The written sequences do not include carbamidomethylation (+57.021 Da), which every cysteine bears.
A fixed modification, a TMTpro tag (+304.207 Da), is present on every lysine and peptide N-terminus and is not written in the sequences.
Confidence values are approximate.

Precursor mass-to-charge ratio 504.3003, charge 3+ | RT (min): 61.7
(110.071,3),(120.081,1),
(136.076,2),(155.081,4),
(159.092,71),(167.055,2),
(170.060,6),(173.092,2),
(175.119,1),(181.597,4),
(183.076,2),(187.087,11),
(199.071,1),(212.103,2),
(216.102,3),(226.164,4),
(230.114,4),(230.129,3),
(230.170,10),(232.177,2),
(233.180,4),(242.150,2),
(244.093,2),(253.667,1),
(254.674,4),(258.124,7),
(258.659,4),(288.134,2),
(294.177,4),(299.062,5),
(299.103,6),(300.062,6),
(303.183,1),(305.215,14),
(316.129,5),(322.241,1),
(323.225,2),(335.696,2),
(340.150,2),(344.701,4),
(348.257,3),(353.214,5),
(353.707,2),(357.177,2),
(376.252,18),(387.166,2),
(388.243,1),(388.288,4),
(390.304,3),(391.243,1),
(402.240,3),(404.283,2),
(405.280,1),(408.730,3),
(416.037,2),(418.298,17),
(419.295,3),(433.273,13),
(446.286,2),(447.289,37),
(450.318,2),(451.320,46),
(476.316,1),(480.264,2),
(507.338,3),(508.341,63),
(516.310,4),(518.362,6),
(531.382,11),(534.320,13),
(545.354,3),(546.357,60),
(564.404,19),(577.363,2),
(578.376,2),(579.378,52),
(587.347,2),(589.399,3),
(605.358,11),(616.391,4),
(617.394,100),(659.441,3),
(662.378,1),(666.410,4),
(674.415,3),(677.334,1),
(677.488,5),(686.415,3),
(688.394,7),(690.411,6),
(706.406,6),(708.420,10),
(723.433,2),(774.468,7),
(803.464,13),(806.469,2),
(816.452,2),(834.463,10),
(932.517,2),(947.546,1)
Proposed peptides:
1) AAVAWEAGK, probability 90%
Modifications: only the fixed ones
Precursor error: -0.7 ppm
Stretches of unproven order: none
Assignments: 617.394 is b4 | 159.092 is immonium W | 508.341 is y2 | 546.357 is b3 | 579.378 is y3 | 451.320 is y1 | 447.289 is b2 | 376.252 is b1 | 305.215 is cleaved tag | 708.420 is y4 | 258.124 is internal AW | 518.362 is a3 | 690.411 is y4-18 | 316.129 is internal WE | 254.674 is y2^2+ | 226.164 is y1^2+ | 419.295 is a2 | 589.399 is a4 | 348.257 is a1 | 230.129 is internal AW-28 | 288.134 is internal WE-28 | 932.517 is b6 | 242.150 is internal AVA | 387.166 is internal AWE
Likely interfering peptide: QTATQLLK (3+), giving 534.320 is b2 | 564.404 is y2 | 605.358 is b3 | 677.488 is y3 | 706.406 is b4 | 834.463 is b5 | 947.546 is b6

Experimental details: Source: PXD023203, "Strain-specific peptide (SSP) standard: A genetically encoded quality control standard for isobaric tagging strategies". The sample was taken from Mus musculus. Sample conditions: material: liver; mixed channels: liver from 8 mouse strains (129S1/SvImJ, A/J, C57BL/6J, CAST/EiJ, NOD/ShiLtJ, NZO/HlLtJ, PWK/PhJ, WSB/EiJ). Protease: trypsin. Instrument = Orbitrap Eclipse; fragmentation = HCD.